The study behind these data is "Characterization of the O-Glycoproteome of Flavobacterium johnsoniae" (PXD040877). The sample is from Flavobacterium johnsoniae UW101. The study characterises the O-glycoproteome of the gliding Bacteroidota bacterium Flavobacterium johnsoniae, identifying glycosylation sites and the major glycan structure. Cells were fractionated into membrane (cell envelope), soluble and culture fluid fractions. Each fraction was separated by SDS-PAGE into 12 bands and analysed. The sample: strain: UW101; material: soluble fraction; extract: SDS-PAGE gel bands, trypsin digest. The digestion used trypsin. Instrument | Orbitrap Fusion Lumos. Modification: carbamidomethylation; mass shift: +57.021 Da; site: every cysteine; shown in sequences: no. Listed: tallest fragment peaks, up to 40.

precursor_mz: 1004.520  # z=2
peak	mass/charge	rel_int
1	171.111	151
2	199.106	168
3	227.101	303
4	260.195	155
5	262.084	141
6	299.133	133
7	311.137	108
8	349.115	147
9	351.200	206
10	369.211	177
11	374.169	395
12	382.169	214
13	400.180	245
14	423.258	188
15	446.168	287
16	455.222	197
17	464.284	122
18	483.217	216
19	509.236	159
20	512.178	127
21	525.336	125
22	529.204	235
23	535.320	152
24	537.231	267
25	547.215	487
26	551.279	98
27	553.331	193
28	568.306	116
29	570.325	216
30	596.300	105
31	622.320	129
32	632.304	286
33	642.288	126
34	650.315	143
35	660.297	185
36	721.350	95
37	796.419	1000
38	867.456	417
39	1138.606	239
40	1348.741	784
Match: TPSNM(ox)IPLGTIAPEFYLK [99%]
Elemental formula: C93H146N20O27S
Calculated mass: 2007.0387 Da
Cleavages seen: 10 of 17
Protein's organism: Flavobacterium johnsoniae
Residues whose order the peaks leave open: T1-P2, S3-N4, P7-L8, G9-I11, P13-E14, L17-K18
Peak identities:
171.111: a2
199.106: b2
227.101: PE internal
260.195: y2
262.084: NM(ox) internal
299.133: PSN internal
311.137: FY internal
349.115: SNM(ox) internal
369.211: PLGT internal
374.169: PEF internal
382.169: b4-H2O
400.180: b4
423.258: y3
446.168: PSNM(ox) internal
483.217: b5-CH4SO
529.204: b5-H2O
537.231: PEFY internal
547.215: b5
553.331: PLGTIA internal
570.325: y4
596.300: b6-CH4SO
632.304: a6
642.288: b6-H2O
650.315: PEFYL internal
660.297: b6
796.419: y6
867.456: y7
1138.606: y10
1348.741: y12